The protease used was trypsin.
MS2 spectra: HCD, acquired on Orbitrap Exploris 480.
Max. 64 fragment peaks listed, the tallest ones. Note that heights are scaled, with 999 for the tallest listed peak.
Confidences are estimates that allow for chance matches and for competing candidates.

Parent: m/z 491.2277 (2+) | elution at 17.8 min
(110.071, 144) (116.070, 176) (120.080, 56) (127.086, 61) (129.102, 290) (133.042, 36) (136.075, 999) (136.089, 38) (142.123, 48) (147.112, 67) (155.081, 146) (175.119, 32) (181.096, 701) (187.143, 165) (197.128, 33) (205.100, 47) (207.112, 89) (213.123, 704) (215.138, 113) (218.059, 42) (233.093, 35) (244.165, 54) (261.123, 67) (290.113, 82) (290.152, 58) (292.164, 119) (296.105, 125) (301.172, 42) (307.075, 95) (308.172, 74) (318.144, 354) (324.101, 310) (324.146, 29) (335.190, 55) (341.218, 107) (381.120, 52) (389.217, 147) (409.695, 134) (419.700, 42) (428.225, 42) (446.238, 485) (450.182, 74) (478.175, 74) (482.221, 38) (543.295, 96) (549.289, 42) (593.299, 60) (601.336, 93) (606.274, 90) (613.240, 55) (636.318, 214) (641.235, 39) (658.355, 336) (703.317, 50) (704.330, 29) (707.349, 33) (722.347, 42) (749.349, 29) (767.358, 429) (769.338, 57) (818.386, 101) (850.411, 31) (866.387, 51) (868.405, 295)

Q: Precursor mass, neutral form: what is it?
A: In daltons, 980.441, from (m/z − 1.00728) × 2.

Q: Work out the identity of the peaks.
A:
y1 +P: 116.070
y2 +P: 213.123
y3 +K: 341.218
y5 +PY: 601.336
y5^2: 301.172
y6 +G: 658.355
y7 +C(cam): 818.386
y7^2: 409.695
b2 +YC(cam): 324.101
b3 +G: 381.120
b4 +P: 478.175
b5 +Y: 641.235
b6 +K: 769.338
b7 +P: 866.387
a2: 296.105
a4: 450.182
a5: 613.240
precursor-H2O^2: 482.221
internal-GPY: 318.144
internal-PYK: 389.217
internal-GPYK: 446.238
imm. C(cam): 133.042
imm. Y: 136.075

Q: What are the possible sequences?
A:
1) YC(cam)GPYKPP (confidence 99%)